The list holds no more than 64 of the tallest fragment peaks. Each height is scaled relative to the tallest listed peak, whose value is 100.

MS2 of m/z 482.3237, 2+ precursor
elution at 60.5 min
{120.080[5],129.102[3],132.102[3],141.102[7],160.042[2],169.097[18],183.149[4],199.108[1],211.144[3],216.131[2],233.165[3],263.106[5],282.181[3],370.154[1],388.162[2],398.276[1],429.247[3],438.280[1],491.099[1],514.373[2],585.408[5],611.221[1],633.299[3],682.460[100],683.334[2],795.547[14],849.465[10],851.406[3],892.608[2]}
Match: APLPALRLL - very high
PTMs: none; Theoretical neutral mass: 962.6277 Da; Error: +5.3 ppm; Backbone bonds with an ion: 5 of 8; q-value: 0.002; Protein match: F-box/LRR-repeat protein 19 (FBXL19, Q6PCT2); Observed mass: 962.633 Da
Marked peaks:
{120.080[5] unknown,129.102[3] unknown,132.102[3] y1,141.102[7] a2,160.042[2] unknown,169.097[18] b2,183.149[4] PL-28 internal,199.108[1] unknown,211.144[3] PL internal,216.131[2] unknown,233.165[3] unknown,263.106[5] unknown,282.181[3] b3,370.154[1] unknown,388.162[2] unknown,398.276[1] y7(2+),429.247[3] unknown,438.280[1] PALR internal,491.099[1] unknown,514.373[2] y4,585.408[5] y5,611.221[1] unknown,633.299[3] unknown,682.460[100] y6,683.334[2] unknown,795.547[14] y7,849.465[10] unknown,851.406[3] unknown,892.608[2] unknown}

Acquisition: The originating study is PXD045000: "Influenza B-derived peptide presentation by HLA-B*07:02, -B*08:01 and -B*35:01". The sample material stems from Homo sapiens. The sample: strain: C1R.B*07:02; material: B-lymphoblastoid cells; genotype: transfected with HLA-B*07:02; treatment: uninfected; extract: HLA class I peptides immunopurified with W6/32 antibody; fraction: pool 6. Digestion enzyme: none used. Analysis was carried out on Q Exactive.